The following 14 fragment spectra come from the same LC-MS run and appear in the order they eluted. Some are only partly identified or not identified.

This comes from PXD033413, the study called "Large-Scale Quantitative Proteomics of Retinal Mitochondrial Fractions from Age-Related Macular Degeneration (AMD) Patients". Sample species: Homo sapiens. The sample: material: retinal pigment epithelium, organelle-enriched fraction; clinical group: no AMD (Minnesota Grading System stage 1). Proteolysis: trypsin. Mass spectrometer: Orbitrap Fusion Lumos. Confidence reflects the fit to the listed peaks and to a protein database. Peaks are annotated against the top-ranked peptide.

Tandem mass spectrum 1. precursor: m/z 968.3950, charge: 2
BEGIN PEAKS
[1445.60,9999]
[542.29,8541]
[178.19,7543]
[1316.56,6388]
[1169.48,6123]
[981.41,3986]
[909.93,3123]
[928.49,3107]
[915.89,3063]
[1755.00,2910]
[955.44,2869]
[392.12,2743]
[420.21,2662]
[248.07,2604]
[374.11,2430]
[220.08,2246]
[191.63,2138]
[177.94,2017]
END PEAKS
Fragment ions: 420.21 (y4), 981.41 (y10), 1169.48 (y12 +ST), 1316.56 (y13 +F), 1445.60 (y14 +E), 248.07 (b2 +SC(cam)), 392.12 (b4 +SG), 915.89 (y18-H2O^2), 374.11 (b4-H2O), 220.08 (a2)
Rank 1: SC(cam)SGVEFSTSGSS(fo)NTDTGK
How sure: very weak
Also possible: SC(cam)SGVEFSTSGS(fo)SNTDTGK, very weak; SC(cam)SGVEFSTS(fo)GSSNTDTGK, very weak; SC(cam)SGVEFSTSGSSNT(fo)DTGK, very weak
Same sequence; the site is what is uncertain.
Observed mass: 1934.775 Da

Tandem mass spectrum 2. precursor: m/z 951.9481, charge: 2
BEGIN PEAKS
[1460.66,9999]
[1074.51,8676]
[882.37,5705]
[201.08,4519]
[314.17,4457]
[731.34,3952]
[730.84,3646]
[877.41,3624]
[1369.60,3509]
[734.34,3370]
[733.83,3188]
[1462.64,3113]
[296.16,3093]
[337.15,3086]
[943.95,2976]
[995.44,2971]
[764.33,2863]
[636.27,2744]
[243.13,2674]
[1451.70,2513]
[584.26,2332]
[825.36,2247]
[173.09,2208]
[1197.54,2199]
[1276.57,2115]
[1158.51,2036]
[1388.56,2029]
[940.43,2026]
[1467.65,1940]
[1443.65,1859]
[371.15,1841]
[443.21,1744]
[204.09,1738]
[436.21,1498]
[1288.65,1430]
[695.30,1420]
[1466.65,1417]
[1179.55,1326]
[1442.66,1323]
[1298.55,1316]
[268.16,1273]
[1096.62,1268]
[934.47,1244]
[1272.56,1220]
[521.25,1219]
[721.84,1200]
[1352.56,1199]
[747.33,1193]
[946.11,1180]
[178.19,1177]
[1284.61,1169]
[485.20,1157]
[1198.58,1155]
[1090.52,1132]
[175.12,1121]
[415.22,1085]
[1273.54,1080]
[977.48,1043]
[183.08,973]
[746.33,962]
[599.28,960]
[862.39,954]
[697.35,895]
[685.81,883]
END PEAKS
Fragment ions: 521.25 (y5), 636.27 (y6 +N(deam)), 764.33 (y7 +Q), 877.41 (y8 +I), 1090.52 (y10 +NV), 1276.57 (y12 +GE), 1460.66 (y14 +PS), 730.84 (y14^2), 201.08 (b2 +EA), 314.17 (b3 +L), 443.21 (b4 +E), 746.33 (y7-H2O), 1442.66 (y14-H2O), 1443.65 (y14-NH3), 721.84 (y14-H2O^2), 183.08 (b2-H2O), 296.16 (b3-H2O), 173.09 (a2), 415.22 (a4), 371.15 (int EPSG), 485.20 (int PSGEN), 584.26 (int PSGENV), 731.34 (y14^2 M+1)
Rank 1: EALEPSGENVIQN(deam)KESTG
How sure: strong
Also possible: none found
Error: -2.0 ppm
Observed mass: 1901.882 Da

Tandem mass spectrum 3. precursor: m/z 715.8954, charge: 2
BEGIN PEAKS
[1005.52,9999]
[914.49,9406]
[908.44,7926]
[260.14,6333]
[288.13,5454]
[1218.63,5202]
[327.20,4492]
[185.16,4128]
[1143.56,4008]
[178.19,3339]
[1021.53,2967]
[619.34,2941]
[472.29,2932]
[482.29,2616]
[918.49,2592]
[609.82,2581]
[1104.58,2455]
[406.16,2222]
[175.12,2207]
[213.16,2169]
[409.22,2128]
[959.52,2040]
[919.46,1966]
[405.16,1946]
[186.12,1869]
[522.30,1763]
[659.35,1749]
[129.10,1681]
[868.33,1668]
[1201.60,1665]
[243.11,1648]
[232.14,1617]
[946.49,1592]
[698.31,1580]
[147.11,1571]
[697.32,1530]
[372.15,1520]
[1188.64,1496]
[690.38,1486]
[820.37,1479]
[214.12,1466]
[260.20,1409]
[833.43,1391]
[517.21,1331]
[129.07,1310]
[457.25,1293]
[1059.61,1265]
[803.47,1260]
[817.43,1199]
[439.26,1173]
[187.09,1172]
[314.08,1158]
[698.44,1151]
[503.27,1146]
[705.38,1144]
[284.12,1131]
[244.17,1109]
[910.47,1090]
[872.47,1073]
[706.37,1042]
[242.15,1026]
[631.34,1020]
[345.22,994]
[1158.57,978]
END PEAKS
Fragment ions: 175.12 (y1 +R), 232.14 (y2 +G), 345.22 (y3 +L), 482.29 (y4 +H), 619.34 (y5 +H), 690.38 (y6 +A), 803.47 (y7 +L), 918.49 (y8 +S(fo)), 1005.52 (y9 +S), 503.27 (y9^2), 1104.58 (y10 +V), 1218.63 (y11 +N), 609.82 (y11^2), 659.35 (y12^2 +V), 213.16 (b2 +IV), 327.20 (b3 +N), 1201.60 (y11-NH3), 185.16 (a2)
Rank 1: IVNVSS(fo)LAHHLGR
How sure: strong
Also possible: none found
Error: -1.9 ppm
Observed mass: 1429.776 Da

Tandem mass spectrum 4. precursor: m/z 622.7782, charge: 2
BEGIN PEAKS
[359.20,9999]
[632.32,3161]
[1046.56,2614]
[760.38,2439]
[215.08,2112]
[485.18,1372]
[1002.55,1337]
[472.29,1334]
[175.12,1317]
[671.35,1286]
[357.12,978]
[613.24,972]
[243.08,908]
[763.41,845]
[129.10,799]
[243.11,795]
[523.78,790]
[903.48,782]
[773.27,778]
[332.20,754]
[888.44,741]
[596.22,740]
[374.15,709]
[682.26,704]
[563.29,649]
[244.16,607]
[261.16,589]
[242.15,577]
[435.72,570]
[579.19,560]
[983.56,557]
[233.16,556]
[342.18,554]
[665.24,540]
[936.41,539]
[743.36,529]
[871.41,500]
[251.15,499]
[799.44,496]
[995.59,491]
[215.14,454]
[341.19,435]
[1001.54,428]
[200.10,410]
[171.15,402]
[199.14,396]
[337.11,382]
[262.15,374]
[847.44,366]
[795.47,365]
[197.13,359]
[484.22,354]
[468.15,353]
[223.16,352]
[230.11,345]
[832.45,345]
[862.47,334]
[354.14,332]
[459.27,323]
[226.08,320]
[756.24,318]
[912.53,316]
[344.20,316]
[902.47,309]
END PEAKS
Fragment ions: 175.12 (y1 +R), 262.15 (y2 +S), 359.20 (y3 +P), 472.29 (y4 +I), 632.32 (y5 +C(cam)), 760.38 (y6 +Q), 888.44 (y7 +Q), 243.08 (b2 +C(pyrocam)V), 357.12 (b3 +N), 485.18 (b4 +Q), 613.24 (b5 +Q), 773.27 (b6 +C(cam)), 341.19 (y3-H2O), 342.18 (y3-NH3), 743.36 (y6-NH3), 871.41 (y7-NH3), 435.72 (y7-H2O^2), 468.15 (b4-NH3), 596.22 (b5-NH3), 756.24 (b6-NH3), 215.08 (a2), 243.11 (int NQ)
Rank 1: C(pyrocam)VNQQC(cam)IPSR
How sure: moderate
Also possible: none found
Observed mass: 1243.542 Da

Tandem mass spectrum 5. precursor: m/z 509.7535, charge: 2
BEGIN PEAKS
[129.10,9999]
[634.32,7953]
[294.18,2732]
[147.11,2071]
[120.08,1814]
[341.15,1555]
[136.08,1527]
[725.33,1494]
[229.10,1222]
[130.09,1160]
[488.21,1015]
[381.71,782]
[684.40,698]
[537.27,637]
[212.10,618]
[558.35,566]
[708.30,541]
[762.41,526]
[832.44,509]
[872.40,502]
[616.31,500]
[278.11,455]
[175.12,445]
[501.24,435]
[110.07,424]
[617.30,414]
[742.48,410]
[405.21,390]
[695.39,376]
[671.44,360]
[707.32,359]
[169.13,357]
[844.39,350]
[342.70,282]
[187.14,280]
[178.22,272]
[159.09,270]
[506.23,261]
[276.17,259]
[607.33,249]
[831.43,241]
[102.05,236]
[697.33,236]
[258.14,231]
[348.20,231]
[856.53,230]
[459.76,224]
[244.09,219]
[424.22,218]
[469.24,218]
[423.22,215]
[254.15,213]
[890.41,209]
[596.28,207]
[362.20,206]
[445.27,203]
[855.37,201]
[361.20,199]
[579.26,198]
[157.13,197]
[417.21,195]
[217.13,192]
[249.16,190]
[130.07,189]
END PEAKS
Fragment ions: 147.11 (y1 +K), 294.18 (y2 +F), 423.22 (y3 +E), 537.27 (y4 +N), 634.32 (y5 +P), 762.41 (y6 +K), 381.71 (y6^2), 596.28 (b5), 725.33 (b6 +E), 872.40 (b7 +F), 129.10 (y1-H2O), 130.09 (y1-NH3), 276.17 (y2-H2O), 405.21 (y3-H2O), 616.31 (y5-H2O), 617.30 (y5-NH3), 579.26 (b5-NH3), 707.32 (b6-H2O), 708.30 (b6-NH3), 855.37 (b7-NH3), 229.10 (a2), 697.33 (a6), 501.24 (prec-NH3^2), 212.10 (int PN), 244.09 (int NE), 341.15 (int PNE), 469.24 (int KPNE), 488.21 (int PNEF), 102.05 (immonium E), 120.08 (immonium F)
Rank 1: C(pyrocam)IKPNEFK
How sure: moderate
Also possible: none found
Observed mass: 1017.492 Da

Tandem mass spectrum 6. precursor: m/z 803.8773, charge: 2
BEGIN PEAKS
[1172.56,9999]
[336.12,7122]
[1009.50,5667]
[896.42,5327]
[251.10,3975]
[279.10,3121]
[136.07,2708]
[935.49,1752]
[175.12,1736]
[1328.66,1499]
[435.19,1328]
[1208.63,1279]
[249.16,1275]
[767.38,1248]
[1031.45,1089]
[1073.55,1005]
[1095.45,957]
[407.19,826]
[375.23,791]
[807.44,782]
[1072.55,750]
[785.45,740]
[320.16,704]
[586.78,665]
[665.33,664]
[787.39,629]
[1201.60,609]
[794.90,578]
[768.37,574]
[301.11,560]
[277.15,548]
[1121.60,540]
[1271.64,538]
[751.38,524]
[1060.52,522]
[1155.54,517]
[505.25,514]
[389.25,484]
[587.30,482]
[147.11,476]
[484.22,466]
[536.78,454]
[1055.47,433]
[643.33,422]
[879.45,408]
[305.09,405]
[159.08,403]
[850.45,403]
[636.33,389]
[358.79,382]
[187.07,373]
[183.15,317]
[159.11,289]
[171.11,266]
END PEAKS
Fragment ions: 175.12 (y1 +R), 389.25 (y3 +TL), 767.38 (y7), 896.42 (y8 +E), 1009.50 (y9 +L), 505.25 (y9^2), 1172.56 (y10 +Y), 586.78 (y10^2), 1271.64 (y11 +V), 636.33 (y11^2), 1328.66 (y12 +G), 279.10 (b2 +DY), 336.12 (b3 +G), 435.19 (b4 +V), 1155.54 (y10-NH3), 251.10 (a2), 407.19 (a4), 249.16 (int YL-CO), 277.15 (int YL), 320.16 (int YGV), 136.07 (immonium Y)
Rank 1: DYGVYLED(-h2o)SGHTLR
How sure: moderate
Also possible: DYGVYLEDS(-h2o)GHTLR, very weak
Same sequence; the site is what is uncertain.
Observed mass: 1605.740 Da

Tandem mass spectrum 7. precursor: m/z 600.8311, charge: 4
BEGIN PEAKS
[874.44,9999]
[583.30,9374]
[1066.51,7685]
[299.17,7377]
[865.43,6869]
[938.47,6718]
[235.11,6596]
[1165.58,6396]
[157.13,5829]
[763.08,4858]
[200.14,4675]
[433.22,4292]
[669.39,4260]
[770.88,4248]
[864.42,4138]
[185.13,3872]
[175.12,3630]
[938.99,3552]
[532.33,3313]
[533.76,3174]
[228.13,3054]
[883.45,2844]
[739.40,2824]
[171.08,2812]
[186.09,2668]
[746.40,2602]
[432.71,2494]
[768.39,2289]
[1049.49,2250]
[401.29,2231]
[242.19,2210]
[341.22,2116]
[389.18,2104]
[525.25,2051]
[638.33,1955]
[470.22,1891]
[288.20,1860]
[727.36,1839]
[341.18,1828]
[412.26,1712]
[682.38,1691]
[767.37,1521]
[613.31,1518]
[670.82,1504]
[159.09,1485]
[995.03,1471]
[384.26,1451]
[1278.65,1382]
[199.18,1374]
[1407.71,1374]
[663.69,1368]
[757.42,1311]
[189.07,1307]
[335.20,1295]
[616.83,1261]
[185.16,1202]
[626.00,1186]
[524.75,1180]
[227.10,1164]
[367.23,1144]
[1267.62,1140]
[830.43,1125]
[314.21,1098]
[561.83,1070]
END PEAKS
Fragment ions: 175.12 (y1 +R), 288.20 (y2 +I), 401.29 (y3 +I), 532.33 (y4 +M), 669.39 (y5 +H), 335.20 (y5^2), 1066.51 (y9), 533.76 (y9^2), 1165.58 (y10 +V), 583.30 (y10^2), 1278.65 (y11 +I), 1407.71 (y12 +E), 874.44 (y15^2 +PDK), 626.00 (y16^3 +K), 995.03 (y17^2 +L), 663.69 (y17^3), 739.40 (y19^3 +NL), 763.08 (y20^3 +A), 185.13 (b2 +IA), 299.17 (b3 +N), 412.26 (b4 +L), 561.83 (b10^2), 384.26 (y3-NH3), 1049.49 (y9-NH3), 524.75 (y9-H2O^2), 525.25 (y9-NH3^2), 367.23 (b7-NH3^2), 157.13 (a2), 186.09 (int AN), 200.14 (int NL-CO), 228.13 (int NL), 242.19 (int LK), 341.18 (int KPD), 341.22 (int NLL), 470.22 (int PDKE), 682.38 (int PDKEIV)
Rank 1: IANLLKPDKEIVQD(-h2o)GDHMIIR
How sure: weak
Also possible: IANLLKPDKEIVQDGD(-h2o)HMIIR, weak
Same sequence; the site is what is uncertain.
Observed mass: 2399.295 Da

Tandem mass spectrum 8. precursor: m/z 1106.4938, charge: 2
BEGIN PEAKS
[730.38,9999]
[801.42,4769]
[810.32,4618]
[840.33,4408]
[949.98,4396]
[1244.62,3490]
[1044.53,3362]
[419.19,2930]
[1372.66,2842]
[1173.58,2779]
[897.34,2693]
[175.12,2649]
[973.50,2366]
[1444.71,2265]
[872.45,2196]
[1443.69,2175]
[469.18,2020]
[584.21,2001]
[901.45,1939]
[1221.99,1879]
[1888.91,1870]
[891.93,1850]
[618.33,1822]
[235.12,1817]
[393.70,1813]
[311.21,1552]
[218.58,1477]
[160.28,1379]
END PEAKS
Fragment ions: 175.12 (y1 +R), 419.19 (y3 +ED), 730.38 (y6 +PTL), 801.42 (y7 +A), 872.45 (y8 +A), 973.50 (y9 +T), 1044.53 (y10 +A), 1173.58 (y11 +E), 1244.62 (y12 +A), 1372.66 (y14 +GA), 1443.69 (y15 +A), 469.18 (b4), 584.21 (b5 +D), 840.33 (b8 +GQA), 897.34 (b9 +G)
Rank 1: C(pyrocam)PLDDGQAGAAEATAAPTLEDR
How sure: moderate
Also possible: none found
Observed mass: 2210.973 Da

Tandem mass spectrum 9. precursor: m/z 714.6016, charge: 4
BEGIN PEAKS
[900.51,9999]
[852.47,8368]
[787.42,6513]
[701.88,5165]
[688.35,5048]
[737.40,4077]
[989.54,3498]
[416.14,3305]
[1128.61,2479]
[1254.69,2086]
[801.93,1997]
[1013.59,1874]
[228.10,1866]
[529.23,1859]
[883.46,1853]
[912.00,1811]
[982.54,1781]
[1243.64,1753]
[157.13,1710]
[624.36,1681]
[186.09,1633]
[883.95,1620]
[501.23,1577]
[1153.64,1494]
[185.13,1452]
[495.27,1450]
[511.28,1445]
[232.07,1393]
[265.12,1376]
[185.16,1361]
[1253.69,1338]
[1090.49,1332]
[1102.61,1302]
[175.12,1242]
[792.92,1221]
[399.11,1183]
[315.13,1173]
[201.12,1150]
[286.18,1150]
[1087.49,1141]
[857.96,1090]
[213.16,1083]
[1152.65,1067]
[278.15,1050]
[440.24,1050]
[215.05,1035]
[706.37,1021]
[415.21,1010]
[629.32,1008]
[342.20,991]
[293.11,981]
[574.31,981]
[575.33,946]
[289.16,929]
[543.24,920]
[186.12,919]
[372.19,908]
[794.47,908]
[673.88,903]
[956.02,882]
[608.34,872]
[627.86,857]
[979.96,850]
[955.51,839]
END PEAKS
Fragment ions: 278.15 (y2 +MK), 415.21 (y3 +H), 852.47 (y7), 989.54 (y8 +H), 495.27 (y8^2), 1102.61 (y9 +I), 701.88 (y13^2), 737.40 (y14^2 +A), 801.93 (y15^2 +E), 883.46 (y16^2 +Y), 185.13 (b2 +LA), 286.18 (b3 +T), 1090.49 (b10), 511.28 (y4-NH3), 792.92 (y15-H2O^2), 629.32 (b6-H2O), 157.13 (a2), 186.09 (int AGG), 315.13 (int Q(deam)GQ), 575.33 (int PLNLH), 706.37 (int PLNLHM)
Rank 1: LATMMVQ(deam)GQEYEAGGSVIHPLNLHMK
How sure: weak
Also possible: LATMMVQGQ(deam)EYEAGGSVIHPLNLHMK, very weak
Same sequence; the site is what is uncertain.
Observed mass: 2854.377 Da

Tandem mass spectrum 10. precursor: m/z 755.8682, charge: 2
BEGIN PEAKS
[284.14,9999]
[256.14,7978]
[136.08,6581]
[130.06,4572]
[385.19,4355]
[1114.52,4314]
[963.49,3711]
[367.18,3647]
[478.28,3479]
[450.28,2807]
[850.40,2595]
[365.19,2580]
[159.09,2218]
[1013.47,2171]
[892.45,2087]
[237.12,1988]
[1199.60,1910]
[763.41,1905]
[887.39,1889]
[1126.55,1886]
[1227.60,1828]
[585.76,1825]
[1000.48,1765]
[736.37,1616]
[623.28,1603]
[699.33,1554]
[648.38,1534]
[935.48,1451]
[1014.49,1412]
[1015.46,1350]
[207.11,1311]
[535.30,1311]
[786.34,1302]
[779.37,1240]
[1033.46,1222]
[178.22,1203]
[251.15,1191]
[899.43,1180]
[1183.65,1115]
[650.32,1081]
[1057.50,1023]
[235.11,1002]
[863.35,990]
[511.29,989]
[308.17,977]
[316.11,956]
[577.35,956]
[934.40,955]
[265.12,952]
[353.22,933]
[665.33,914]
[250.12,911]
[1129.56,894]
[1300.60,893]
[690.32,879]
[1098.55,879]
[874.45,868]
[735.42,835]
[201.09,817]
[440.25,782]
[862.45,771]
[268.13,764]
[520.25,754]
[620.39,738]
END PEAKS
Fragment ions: none
Rank 1: no peptide assigned
Observed mass: 1509.722 Da

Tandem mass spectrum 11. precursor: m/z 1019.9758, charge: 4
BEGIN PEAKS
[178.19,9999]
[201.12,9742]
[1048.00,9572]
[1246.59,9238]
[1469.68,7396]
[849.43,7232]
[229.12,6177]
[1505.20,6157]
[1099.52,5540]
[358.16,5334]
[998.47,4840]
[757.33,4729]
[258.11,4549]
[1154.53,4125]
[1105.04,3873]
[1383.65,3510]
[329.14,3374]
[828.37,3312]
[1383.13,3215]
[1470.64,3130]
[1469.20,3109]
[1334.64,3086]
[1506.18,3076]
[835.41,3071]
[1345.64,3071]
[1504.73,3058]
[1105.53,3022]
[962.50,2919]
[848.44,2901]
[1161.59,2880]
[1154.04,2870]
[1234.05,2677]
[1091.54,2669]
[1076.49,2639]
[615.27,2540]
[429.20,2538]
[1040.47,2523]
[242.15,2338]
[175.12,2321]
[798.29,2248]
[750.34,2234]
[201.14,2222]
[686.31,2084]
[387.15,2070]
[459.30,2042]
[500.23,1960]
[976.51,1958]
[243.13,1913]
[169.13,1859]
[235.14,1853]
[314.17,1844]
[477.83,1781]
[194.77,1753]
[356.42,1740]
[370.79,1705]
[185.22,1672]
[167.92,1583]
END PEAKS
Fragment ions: 175.12 (y1 +R), 459.30 (y4 +VGK), 835.41 (y7 +TC(cam)D), 998.47 (y8 +Y), 1099.52 (y9 +T), 1246.59 (y10 +F), 1048.00 (y17^2), 229.12 (b2 +DL), 358.16 (b3 +E), 429.20 (b4 +A), 500.23 (b5 +A), 615.27 (b6 +D), 757.33 (b8 +AA), 828.37 (b9 +A), 201.12 (a2), 242.15 (int LQ), 243.13 (int LE), 258.11 (int AAD), 314.17 (int LEA), 329.14 (int AADA), 387.15 (int EAAD), 750.34 (int PHC(cam)NLQ)
Rank 1: DLEAADAAALQAGN(deam)GEEEILPHC(cam)NLQVFTYTC(cam)DVGKR
How sure: weak
Also possible: DLEAADAAALQAGNGEEEILPHC(cam)N(deam)LQVFTYTC(cam)DVGKR, very weak
Same sequence; the site is what is uncertain.
Observed mass: 4075.874 Da

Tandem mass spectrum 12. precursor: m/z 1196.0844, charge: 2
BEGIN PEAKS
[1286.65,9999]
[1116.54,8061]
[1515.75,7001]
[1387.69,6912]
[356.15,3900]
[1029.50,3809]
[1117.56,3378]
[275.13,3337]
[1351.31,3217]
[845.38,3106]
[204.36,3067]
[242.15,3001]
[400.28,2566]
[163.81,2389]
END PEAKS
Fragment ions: 845.38 (y8), 1029.50 (y10 +AI), 1116.54 (y11 +S), 1286.65 (y13 +GI), 1387.69 (y14 +T), 1515.75 (y15 +Q), 242.15 (int IQ)
Rank 1: IYPEEMIQTGISAID(-h2o)GMNSIAR
How sure: very weak
Also possible: IYPEEMIQTGISAIDGMNS(-h2o)IAR, very weak
Same sequence; the site is what is uncertain.
Observed mass: 2390.154 Da

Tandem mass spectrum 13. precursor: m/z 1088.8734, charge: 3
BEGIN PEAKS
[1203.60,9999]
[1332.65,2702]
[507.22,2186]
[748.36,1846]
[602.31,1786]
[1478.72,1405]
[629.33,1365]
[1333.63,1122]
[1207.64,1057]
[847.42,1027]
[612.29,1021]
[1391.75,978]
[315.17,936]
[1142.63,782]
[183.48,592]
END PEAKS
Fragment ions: 507.22 (y4), 748.36 (y6 +LQ), 847.42 (y7 +V), 1203.60 (y11), 602.31 (y11^2), 1332.65 (y12 +E), 315.17 (b4), 629.33 (b7 +SNL), 612.29 (b7-NH3)
Rank 1: ATAASNLIEVFVDGQSVMVEPGTTVLQAC(cam)EK
How sure: weak
Also possible: none found
Observed mass: 3263.598 Da

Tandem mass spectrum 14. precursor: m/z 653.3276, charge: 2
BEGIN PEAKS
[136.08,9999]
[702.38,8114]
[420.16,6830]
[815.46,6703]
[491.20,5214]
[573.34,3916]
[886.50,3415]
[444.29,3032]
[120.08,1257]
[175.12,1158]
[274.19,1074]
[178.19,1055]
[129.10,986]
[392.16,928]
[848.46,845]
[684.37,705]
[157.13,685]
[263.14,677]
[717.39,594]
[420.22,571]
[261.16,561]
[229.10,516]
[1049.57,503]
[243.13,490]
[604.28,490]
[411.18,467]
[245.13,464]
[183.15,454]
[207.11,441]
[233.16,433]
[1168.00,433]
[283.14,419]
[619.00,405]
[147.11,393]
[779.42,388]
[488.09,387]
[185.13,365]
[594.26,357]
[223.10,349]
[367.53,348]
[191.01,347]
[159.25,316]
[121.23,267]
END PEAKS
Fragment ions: 175.12 (y1 +R), 274.19 (y2 +V), 444.29 (y4 +GI), 573.34 (y5 +E), 702.38 (y6 +E), 815.46 (y7 +L), 886.50 (y8 +A), 1049.57 (y9 +Y), 420.16 (b3 +C(pyrocam)LY), 491.20 (b4 +A), 604.28 (b5 +L), 684.37 (y6-H2O), 229.10 (a2), 392.16 (a3), 157.13 (int AL-CO), 185.13 (int AL), 243.13 (int LE), 136.08 (immonium Y)
Rank 1: C(pyrocam)LYALEEGIVR
How sure: moderate
Also possible: none found
Observed mass: 1304.641 Da